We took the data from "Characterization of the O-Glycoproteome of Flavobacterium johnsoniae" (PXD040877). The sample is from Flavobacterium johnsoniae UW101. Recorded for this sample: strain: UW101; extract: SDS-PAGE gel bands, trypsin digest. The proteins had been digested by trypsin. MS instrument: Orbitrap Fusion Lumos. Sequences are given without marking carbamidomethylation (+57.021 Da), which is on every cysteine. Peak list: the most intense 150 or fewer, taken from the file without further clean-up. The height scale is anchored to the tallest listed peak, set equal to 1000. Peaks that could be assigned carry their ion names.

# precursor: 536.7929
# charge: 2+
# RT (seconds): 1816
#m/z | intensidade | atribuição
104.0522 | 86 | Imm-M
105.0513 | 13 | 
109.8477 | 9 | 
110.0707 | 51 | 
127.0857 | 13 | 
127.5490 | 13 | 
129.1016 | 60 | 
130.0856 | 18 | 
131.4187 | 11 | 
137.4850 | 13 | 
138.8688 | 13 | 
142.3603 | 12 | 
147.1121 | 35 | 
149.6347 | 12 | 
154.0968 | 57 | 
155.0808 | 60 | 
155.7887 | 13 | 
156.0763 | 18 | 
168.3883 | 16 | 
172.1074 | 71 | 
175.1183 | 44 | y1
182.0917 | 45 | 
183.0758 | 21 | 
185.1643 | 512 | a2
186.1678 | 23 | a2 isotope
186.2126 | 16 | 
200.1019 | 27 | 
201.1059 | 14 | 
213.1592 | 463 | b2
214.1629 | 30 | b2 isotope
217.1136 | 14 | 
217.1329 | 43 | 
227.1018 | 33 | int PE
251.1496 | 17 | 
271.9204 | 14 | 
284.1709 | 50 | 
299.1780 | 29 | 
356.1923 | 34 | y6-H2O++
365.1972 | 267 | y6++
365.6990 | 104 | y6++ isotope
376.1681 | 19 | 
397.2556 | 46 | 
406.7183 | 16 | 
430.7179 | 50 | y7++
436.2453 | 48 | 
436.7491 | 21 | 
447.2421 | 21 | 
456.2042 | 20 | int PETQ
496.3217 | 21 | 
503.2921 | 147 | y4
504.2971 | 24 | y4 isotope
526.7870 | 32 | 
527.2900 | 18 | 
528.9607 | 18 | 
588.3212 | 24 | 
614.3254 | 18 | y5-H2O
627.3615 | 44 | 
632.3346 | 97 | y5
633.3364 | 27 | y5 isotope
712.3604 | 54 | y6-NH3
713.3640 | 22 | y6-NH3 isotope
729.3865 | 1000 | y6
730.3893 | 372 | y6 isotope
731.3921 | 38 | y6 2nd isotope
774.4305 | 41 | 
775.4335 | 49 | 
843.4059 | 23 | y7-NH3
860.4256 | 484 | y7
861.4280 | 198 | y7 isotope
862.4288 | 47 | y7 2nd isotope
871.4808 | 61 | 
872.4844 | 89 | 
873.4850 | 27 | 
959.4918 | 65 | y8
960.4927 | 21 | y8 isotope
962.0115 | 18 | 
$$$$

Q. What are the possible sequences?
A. IVMPETQVR (confidence 0.99)
Apparently also in the isolation window: QAPFMVLHK (2+), giving y1 147.1121, b2 200.1019, y2 284.1709, y3 397.2556, y4 496.3217, y5 627.3615, y6 774.4305, y7 871.4808